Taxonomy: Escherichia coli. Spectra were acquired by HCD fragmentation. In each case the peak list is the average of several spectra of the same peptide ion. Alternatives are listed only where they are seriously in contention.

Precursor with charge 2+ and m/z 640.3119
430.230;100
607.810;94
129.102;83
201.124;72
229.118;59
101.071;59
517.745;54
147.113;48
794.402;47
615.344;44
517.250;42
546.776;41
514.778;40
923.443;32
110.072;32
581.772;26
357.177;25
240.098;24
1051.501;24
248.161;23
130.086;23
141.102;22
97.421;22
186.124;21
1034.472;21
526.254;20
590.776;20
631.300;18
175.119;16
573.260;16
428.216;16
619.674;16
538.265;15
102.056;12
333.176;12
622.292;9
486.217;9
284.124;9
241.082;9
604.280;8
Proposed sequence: VEQEY[Oxidation]GKPGEK (high, 99%)
Modifications: oxidation on Y5 | Elemental formula: C55H86N14O21 | Backbone bonds with an ion: 8 of 10 | Protein's organism: Escherichia coli | Residues the ladder does not order: G6-K7, G9-E10
Annotation: y_1 at 147.11, y_3 at 333.18, y_4 at 430.23, y_6 at 615.34, y_7 at 794.40, y_8 at 923.44, y_9 at 1051.50, y_9^2+ at 526.25, y_10^2+ at 590.78, b_2 at 229.12, b_3 at 357.18, b_4 at 486.22, y_1-H2O at 129.10, y_1-NH3 at 130.09, y_9-NH3 at 1034.47, y_9-H2O^2+ at 517.25, y_9-NH3^2+ at 517.75, y_10-H2O^2+ at 581.77, a_2 at 201.12, prec-H2O^2+ at 631.30, internal GK at 186.12, internal PGE at 284.12, Imm-Q at 101.07, Imm-E at 102.06